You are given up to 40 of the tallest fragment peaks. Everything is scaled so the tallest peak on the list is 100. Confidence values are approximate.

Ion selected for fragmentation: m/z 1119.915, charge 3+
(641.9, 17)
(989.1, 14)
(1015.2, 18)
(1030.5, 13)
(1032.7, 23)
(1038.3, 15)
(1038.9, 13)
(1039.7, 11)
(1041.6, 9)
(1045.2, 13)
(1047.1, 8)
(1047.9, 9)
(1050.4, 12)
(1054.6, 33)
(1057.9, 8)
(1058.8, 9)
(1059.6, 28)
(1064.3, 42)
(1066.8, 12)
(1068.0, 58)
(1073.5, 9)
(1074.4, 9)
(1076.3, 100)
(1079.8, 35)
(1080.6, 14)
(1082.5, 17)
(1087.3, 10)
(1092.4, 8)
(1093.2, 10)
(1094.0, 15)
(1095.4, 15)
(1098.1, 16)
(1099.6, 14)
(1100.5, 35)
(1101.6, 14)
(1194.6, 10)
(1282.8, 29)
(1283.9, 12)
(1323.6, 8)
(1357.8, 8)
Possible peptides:
- (tmt)-GLALNYSVFYYEIQNAPEQAC(cam)HLAK(tmt)	0.60
- anything else	0.40
Neutral mass: 3356.723 Da
Matched peaks: y9++ at 641.9 | b16++ at 1038.9 | y7-NH3 at 1039.7 | y16++ at 1082.5 | b17++ at 1087.3 | b9 at 1194.6 | y9 at 1282.8 | y9 isotope at 1283.9 | b10 at 1357.8

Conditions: In terms of species, the sample is from Homo sapiens. Cell lysates digested, acetyl-lysine peptides enriched with an antibody, TMT-10plex labelled with a pooled bridge channel, analysed by LC-MS/MS on an Orbitrap Fusion. The sample: material: cells; health: high grade serous ovarian cancer; extract: acetyl-lysine peptide enrichment (acetylome); multiplexed conditions: cell line pairs (platinum-sensitive and resistant), carboplatin 8 h, 24 h or vehicle, plus bridge channel. Protease: trypsin. Instrument used: Orbitrap Fusion. Fragmentation used: CID. Expect fragment mass errors of up to 0.5 m/z.